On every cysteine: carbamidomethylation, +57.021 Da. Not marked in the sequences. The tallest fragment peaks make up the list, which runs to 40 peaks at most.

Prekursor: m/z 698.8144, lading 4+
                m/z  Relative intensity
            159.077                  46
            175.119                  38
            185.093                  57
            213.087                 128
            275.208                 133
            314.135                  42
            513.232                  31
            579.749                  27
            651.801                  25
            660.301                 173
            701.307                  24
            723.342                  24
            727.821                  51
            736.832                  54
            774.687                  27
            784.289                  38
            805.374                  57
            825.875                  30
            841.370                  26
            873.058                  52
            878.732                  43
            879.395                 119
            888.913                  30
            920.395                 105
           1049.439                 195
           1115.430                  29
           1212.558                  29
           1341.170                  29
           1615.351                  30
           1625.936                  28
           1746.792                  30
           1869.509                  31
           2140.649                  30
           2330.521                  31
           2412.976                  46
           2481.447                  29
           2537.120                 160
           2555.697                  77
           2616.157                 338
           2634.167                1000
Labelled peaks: {"159.077": "b2+", "185.093": "internal-PD-CO", "213.087": "internal-PD", "275.208": "y2+", "314.135": "internal-TPD", "513.232": "internal-PDTGAA", "805.374": "y7+", "878.732": "y26+++", "888.913": "y17++", "920.395": "y8+", "1049.439": "y9+", "2537.120": "y25+", "2616.157": "y26-H2O+", "2634.167": "y26+"}
Best match: GTPDTGAASEEKGDTAAALEDDNEGDKK
Conf.: probable, 90%
PTMs: none | Chemical formula: C111H178N32O52 | Calculated monoisotopic mass: 2791.2268 Da | Error: +0.6 ppm | Cleavages seen: 7 of 27 | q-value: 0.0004 | Source protein: Eukaryotic translation initiation factor 5B (Eif5b, Q05D44) | Location: 286-313

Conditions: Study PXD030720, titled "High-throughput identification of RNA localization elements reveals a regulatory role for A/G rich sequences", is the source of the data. Biological source: Mus musculus. The sample: material: RNA pull-down eluate from differentiated neuronal cell lysate; extract: desthiobiotinylated RNA affinity purification. Proteolytic enzyme: trypsin. Spectrometer: Q Exactive HF. Multiply charged fragments may be listed at their singly charged m/z, since the data were charge-deconvoluted.